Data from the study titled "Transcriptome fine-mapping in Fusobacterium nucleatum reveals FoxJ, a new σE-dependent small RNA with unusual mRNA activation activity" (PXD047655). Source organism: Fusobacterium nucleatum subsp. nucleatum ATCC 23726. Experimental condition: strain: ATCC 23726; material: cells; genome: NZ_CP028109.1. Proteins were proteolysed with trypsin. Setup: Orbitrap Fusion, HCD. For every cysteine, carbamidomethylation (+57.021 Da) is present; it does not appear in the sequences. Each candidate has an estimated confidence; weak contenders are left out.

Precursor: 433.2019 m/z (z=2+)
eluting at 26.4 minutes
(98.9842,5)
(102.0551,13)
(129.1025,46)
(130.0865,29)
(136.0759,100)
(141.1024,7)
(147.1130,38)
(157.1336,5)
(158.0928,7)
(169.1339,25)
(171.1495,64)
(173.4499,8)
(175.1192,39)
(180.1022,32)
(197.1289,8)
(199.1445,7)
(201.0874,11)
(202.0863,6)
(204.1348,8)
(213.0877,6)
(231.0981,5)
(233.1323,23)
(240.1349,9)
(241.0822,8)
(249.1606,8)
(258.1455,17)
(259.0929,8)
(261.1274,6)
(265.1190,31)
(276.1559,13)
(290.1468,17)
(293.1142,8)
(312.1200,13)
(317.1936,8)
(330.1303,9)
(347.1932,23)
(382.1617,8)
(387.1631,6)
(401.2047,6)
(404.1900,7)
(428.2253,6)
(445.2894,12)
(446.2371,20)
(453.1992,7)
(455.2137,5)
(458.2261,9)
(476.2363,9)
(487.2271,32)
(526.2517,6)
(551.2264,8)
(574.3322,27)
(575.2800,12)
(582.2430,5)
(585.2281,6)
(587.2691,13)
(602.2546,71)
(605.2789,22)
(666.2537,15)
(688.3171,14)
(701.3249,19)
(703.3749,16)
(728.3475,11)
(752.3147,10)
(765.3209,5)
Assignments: y1 (147.1130) | y2 (276.1559) | y3 (347.1932) | y4 (476.2363) | y5 (605.2789) | y6 (752.3147) | b2 (261.1274) | y1-H2O (129.1025) | y1-NH3 (130.0865) | y2-H2O (258.1455) | y4-H2O (458.2261) | y5-H2O (587.2691) | y6-CH4SO (688.3171) | b2-CH4SO (197.1289) | b4-CH4SO (455.2137) | b5-CH4SO (526.2517) | a2 (233.1323) | precursor-CH4SO++ (401.2047) | internal-EEA-H2O (312.1200) | internal-EEA (330.1303) | imm E (102.0551)
Peptide call: LM[Oxidation]EEAEK, high, 85%; or M[Oxidation]IEEAEK, very low, 15%
Molecular formula: C35H60N8O15S; Monoisotopic mass: 864.3899 Da; Error: -0.7 ppm; Intensity explained: 31%; Protein: Threonine--tRNA ligase (thrS, Q8RFS6)
Further peaks fit a co-eluting peptide: VVDM[Oxidation]NDR (2+), giving y1 (175.1192) | b2 (199.1445) | y2 (290.1468) | y3 (404.1900) | y4 (551.2264) | y5 (666.2537) | y6 (765.3209)